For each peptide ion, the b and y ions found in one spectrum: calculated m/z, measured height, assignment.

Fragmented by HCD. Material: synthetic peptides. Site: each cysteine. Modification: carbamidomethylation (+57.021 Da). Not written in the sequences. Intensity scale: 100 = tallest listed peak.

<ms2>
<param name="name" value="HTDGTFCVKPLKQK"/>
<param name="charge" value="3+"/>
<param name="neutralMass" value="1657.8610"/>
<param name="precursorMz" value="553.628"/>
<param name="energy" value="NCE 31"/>
<mz_values>147.113 239.114 275.171 307.205 354.141 371.253 403.266 411.162 500.802 512.210 572.266 574.336 613.403 628.808 653.371 659.278 692.856 710.884 741.498 756.885 761.408 819.309 840.567 918.377 1000.597 1046.472</mz_values>
<intensity_values>46 36 20 4 7 12 11 4 6 18 6 7 100 15 19 21 26 37 27 22 46 20 14 28 8 11</intensity_values>
<assignment>"y1" "b2" "y2" "y5^2" "b3" "y6^2" "y3" "b4" "y8^2" "b5" "b10^2" "y9^2" "y5" "b11^2" "y11^2" "b6" "b12^2" "y12^2" "y6" "b13^2" "y13^2" "b7" "y7" "b8" "y8" "b9"</assignment>
</ms2>

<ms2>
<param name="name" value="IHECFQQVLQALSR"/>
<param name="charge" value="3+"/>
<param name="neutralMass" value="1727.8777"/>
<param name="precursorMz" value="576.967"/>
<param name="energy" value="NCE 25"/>
<mz_values>175.119 251.150 262.151 287.669 344.150 344.211 375.235 380.193 393.745 408.179 446.272 457.775 472.208 521.742 540.224 574.331 578.284 642.314 675.353 677.832 687.292 687.415 786.483 815.350 914.542 943.409 1042.477 1155.562</mz_values>
<intensity_values>3 4 10 6 5 15 17 2 3 32 40 3 65 35 10 86 7 4 1 7 14 100 30 20 15 46 31 6</intensity_values>
<assignment>"y1" "b2" "y2" "y5^2" "b5^2" "y6^2" "y3" "b3" "y7^2" "b6^2" "y4" "y8^2" "b7^2" "b8^2" "b4" "y5" "b9^2" "b10^2" "y11^2" "b11^2" "b5" "y6" "y7" "b6" "y8" "b7" "b8" "b9"</assignment>
</ms2>

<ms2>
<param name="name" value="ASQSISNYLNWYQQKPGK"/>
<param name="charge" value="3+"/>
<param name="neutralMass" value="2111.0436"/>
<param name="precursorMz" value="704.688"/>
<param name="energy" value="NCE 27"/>
<mz_values>147.113 159.076 204.134 287.135 301.187 343.203 374.167 424.735 429.282 487.251 517.775 557.341 574.283 574.796 631.338 685.399 688.326 712.870 769.891 813.407 848.462 851.389 869.949 906.439 913.465 977.495 983.476 1021.010 1034.542 1078.516 1148.585 1261.669 1424.732 1625.807</mz_values>
<intensity_values>3 18 2 6 45 1 13 3 9 3 4 7 1 7 11 10 1 12 15 100 14 1 33 1 85 15 1 4 8 1 14 5 1 1</intensity_values>
<assignment>"y1" "b2" "y2" "b3" "y3" "y6^2" "b4" "y7^2" "y4" "b5" "y8^2" "y5" "b6" "y9^2" "y10^2" "y6" "b7" "y11^2" "y12^2" "y13^2" "y7" "b8" "y14^2" "b15^2" "y15^2" "y16^2" "b17^2" "y17^2" "y8" "b10" "y9" "y10" "y11" "y13"</assignment>
</ms2>

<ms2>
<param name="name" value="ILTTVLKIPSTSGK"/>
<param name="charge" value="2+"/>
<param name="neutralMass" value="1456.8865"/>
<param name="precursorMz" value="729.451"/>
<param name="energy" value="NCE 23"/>
<mz_values>147.113 204.134 227.175 291.166 328.223 392.214 429.271 479.246 528.339 565.843 576.299 616.366 641.423 672.909 689.383 769.518 817.478 882.602 930.562 1029.630 1130.678 1167.735 1231.726 1311.788</mz_values>
<intensity_values>5 8 20 10 9 4 8 4 33 23 73 100 17 25 46 13 50 42 81 20 13 3 19 4</intensity_values>
<assignment>"y1" "y2" "b2" "y3" "b3" "y4" "b4" "y5" "b5" "y11^2" "y6" "y12^2" "b6" "y13^2" "y7" "b7" "y8" "b8" "y9" "y10" "y11" "b11" "y12" "b13"</assignment>
</ms2>

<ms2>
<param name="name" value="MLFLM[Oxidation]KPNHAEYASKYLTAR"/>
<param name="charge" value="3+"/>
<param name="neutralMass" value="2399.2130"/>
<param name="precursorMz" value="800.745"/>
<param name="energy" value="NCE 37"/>
<mz_values>175.119 245.132 347.204 392.200 460.288 623.351 751.446 762.384 810.910 838.478 874.958 909.515 1072.579 1201.621 1272.658 1409.717 1620.813</mz_values>
<intensity_values>38 100 14 49 18 39 22 20 59 42 22 44 48 69 45 13 31</intensity_values>
<assignment>"y1" "b2" "y3" "b3" "y4" "y5" "y6" "y13^2" "y14^2" "y7" "y15^2" "y8" "y9" "y10" "y11" "y12" "y14"</assignment>
</ms2>

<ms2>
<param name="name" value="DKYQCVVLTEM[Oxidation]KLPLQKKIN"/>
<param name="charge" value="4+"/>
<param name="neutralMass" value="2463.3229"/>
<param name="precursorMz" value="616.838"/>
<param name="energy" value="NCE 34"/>
<mz_values>133.061 244.129 246.145 268.129 348.145 374.240 397.679 407.193 420.769 447.213 486.950 502.335 524.644 535.251 614.876 695.282 729.921 786.463 794.350 835.997 840.530 893.419 953.614 1006.503</mz_values>
<intensity_values>100 36 17 12 41 31 19 14 18 8 16 29 5 27 19 59 50 42 57 14 51 31 8 6</intensity_values>
<assignment>"y1" "b2" "y2" "b4^2" "b5^2" "y3" "b6^2" "b3" "y7^2" "b7^2" "y12^3" "y4" "y13^3" "b4" "y10^2" "b5" "y12^2" "y13^2" "b6" "y14^2" "y7" "b7" "y8" "b8"</assignment>
</ms2>

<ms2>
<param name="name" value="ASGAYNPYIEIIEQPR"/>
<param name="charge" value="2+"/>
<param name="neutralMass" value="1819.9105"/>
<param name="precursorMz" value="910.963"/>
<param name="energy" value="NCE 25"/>
<mz_values>175.119 216.098 272.172 287.135 400.230 450.198 529.273 564.241 580.819 629.346 642.357 661.294 686.367 755.441 767.899 803.417 824.357 831.928 875.444 884.484 937.441 997.568 1066.484 1160.631 1179.568 1257.684 1292.652 1371.727 1421.695 1534.790 1549.753 1646.806</mz_values>
<intensity_values>2 4 13 13 8 11 11 18 1 10 14 2 8 10 1 1 3 2 1 29 7 11 3 10 4 100 2 25 1 7 2 1</intensity_values>
<assignment>"y1" "b3" "y2" "b4" "y3" "b5" "y4" "b6" "y9^2" "y10^2" "y5" "b7" "y11^2" "y6" "y12^2" "y13^2" "b8" "y14^2" "y15^2" "y7" "b9" "y8" "b10" "y9" "b11" "y10" "b12" "y11" "b13" "y12" "b14" "b15"</assignment>
</ms2>

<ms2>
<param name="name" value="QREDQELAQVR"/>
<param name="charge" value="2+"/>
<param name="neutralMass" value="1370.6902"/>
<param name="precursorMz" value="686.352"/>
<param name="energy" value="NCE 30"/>
<mz_values>175.119 285.167 402.246 450.215 473.283 485.733 529.237 549.762 586.367 622.323 715.410 786.338 843.468 899.422 958.495 970.459 1087.538 1098.517 1197.586</mz_values>
<intensity_values>74 6 10 8 30 9 93 10 42 9 11 30 100 19 18 24 29 29 37</intensity_values>
<assignment>"y1" "b2" "y3" "b7^2" "y4" "b8^2" "b4" "b9^2" "y5" "y10^2" "y6" "b6" "y7" "b7" "y8" "b8" "y9" "b9" "b10"</assignment>
</ms2>

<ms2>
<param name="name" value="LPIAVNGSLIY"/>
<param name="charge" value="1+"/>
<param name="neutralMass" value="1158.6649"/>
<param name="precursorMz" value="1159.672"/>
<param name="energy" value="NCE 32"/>
<mz_values>211.144 324.228 395.265 494.334 552.303 608.377 665.398 666.346 752.430 765.414 865.514 978.598 1046.588</mz_values>
<intensity_values>43 35 100 63 12 35 23 5 52 5 49 20 4</intensity_values>
<assignment>"b2" "b3" "b4" "b5" "y5" "b6" "b7" "y6" "b8" "y7" "b9" "b10" "y10"</assignment>
</ms2>

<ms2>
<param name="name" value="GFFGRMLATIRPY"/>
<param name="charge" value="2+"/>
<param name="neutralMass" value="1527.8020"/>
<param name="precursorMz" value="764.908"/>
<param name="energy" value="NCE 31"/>
<mz_values>182.081 205.097 279.134 352.166 435.235 491.252 548.319 565.288 589.329 625.845 649.367 662.863 674.371 696.329 720.404 736.398 809.413 833.488 880.450 964.528 981.497 1094.582 1250.683 1347.735</mz_values>
<intensity_values>25 7 42 4 7 2 3 8 3 100 9 2 9 2 14 2 3 11 5 15 6 8 4 2</intensity_values>
<assignment>"y1" "b2" "y2" "b3" "y3" "b9^2" "y4" "b5" "y10^2" "b11^2" "y5" "y11^2" "b12^2" "b6" "y6" "y12^2" "b7" "y7" "b8" "y8" "b9" "b10" "b11" "b12"</assignment>
</ms2>

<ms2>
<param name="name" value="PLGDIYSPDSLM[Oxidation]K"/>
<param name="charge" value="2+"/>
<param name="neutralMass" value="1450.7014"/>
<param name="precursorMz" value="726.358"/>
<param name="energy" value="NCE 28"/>
<mz_values>147.113 211.144 268.166 294.148 383.193 407.232 494.264 496.277 609.291 659.340 677.832 706.344 746.372 793.376 956.439 958.452 1069.523 1184.550 1241.572</mz_values>
<intensity_values>14 67 23 20 100 4 22 44 4 25 6 44 13 48 71 21 16 10 58</intensity_values>
<assignment>"y1" "b2" "b3" "y2" "b4" "y3" "y4" "b5" "y5" "b6" "y12^2" "y6" "b7" "y7" "y8" "b9" "y9" "y10" "y11"</assignment>
</ms2>

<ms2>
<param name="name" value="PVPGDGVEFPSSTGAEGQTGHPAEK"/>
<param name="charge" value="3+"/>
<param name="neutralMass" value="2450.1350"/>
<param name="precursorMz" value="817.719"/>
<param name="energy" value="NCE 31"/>
<mz_values>147.113 197.128 276.155 347.193 434.220 444.245 462.730 466.230 527.252 581.304 591.281 638.326 641.805 685.321 739.373 751.362 777.363 850.897 867.432 898.430 915.419 924.453 993.464 1053.496 1128.014 1181.555 1282.602 1369.634 1456.666 1553.719</mz_values>
<intensity_values>21 52 11 11 4 100 14 5 13 10 10 23 17 12 35 18 65 20 15 21 16 52 9 26 44 18 10 10 10 23</intensity_values>
<assignment>"y1" "b2" "y2" "y3" "y8^2" "y4" "y9^2" "b5" "y10^2" "y5" "y12^2" "y6" "y13^2" "y14^2" "y7" "b8" "y16^2" "y17^2" "y8" "b9" "y18^2" "y9" "y20^2" "y10" "y23^2" "y12" "y13" "y14" "y15" "y16"</assignment>
</ms2>